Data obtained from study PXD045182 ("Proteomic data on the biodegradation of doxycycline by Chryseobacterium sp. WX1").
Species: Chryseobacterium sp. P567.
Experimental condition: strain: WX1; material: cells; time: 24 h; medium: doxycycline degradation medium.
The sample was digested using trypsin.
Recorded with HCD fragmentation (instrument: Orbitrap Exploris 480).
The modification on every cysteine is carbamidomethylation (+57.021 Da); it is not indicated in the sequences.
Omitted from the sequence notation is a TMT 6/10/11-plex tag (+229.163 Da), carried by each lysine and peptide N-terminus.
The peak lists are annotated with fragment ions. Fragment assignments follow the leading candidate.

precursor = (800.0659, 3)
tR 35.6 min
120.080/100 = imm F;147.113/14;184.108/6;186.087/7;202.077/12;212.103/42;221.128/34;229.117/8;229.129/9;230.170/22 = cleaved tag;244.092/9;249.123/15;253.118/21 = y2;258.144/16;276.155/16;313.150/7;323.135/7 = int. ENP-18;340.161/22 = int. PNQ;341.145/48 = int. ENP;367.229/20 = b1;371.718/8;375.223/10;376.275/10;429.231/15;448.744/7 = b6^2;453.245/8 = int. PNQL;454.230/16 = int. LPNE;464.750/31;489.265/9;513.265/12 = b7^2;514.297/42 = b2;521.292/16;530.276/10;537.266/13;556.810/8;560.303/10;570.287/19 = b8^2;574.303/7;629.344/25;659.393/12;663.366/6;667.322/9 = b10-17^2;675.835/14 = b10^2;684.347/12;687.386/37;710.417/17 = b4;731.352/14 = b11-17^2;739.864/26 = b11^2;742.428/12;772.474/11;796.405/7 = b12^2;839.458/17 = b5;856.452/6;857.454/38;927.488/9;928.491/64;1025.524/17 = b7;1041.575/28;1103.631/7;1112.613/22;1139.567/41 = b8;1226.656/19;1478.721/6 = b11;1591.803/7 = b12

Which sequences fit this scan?
HFPVEGENPNQLPNEITFS [0.99]